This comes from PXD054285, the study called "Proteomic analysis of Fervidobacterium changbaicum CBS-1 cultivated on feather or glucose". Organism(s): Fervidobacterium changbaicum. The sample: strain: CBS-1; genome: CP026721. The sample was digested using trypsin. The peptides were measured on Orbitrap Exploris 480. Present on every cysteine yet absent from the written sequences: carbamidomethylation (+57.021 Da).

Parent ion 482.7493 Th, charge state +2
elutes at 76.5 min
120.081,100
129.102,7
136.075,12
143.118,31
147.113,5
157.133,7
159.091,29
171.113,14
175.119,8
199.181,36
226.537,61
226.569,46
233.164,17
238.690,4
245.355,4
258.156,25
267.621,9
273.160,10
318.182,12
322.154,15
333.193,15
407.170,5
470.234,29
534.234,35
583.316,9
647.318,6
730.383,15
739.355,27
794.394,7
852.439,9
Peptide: GLFLPDM[Oxidation]R (almost certain)
Elemental formula: C43H69N11O12S | Monoisotopic mass: 963.4848 Da | Share of listed intensity explained: 52% | Source protein: TIGR00153 family protein (CBS1_06250, A0ABX5QSA0) | Protein positions: 73-80 | Observed mass: 963.484 Da
Matched peaks:
mz,ion
120.081,F immonium
534.234,y4
143.118,a2
470.234,y4-CH4SO
258.156,y2-CH4SO
322.154,y2
730.383,y6-CH4SO
171.113,b2
318.182,b3
583.316,y5-CH4SO
267.621,y4 2+
175.119,y1
794.394,y6
647.318,y5